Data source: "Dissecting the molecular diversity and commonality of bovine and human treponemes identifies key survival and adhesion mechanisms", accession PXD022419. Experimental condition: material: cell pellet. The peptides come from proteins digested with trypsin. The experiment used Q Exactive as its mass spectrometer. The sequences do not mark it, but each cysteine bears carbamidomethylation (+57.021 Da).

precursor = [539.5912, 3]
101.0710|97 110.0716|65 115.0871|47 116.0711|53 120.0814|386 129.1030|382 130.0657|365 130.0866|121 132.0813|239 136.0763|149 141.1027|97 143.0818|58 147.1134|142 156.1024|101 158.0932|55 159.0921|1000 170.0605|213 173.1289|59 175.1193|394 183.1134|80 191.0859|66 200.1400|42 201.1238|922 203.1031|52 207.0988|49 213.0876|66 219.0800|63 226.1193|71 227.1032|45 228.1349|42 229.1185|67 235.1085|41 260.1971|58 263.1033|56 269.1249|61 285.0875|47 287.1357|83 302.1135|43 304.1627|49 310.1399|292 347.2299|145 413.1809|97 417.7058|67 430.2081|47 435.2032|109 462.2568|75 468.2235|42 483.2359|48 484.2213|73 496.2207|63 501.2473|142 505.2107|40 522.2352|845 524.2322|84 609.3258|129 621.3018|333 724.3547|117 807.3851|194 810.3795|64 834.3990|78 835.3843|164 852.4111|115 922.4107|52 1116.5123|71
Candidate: WDKAPPDWVSMER
Reliability: very strong
Modified residues: none; Mass error: +4.0 ppm; Matched intensity: 43%; Bond coverage: 10 of 12; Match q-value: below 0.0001; Source protein: Lipoprotein (FUT82_13800, A0A0B7GT51); Location: 39-51; Order not fixed by the main ion series: W1-D2
Marked peaks: 158.0932: y1-NH3, 159.0921: Imm-W, 175.1193: y1, 287.1357: y2-NH3, 302.1135: b2, 304.1627: y2, 310.1399: internal PPD, 413.1809: b3-NH3, 430.2081: b3, 435.2032: y3, 483.2359: b4-H2O, 484.2213: b4-NH3, 496.2207: internal PPDW, 501.2473: b4, 505.2107: y4-NH3, 522.2352: y4, 621.3018: y5, 807.3851: y6, 810.3795: b7, 922.4107: y7, 1116.5123: y9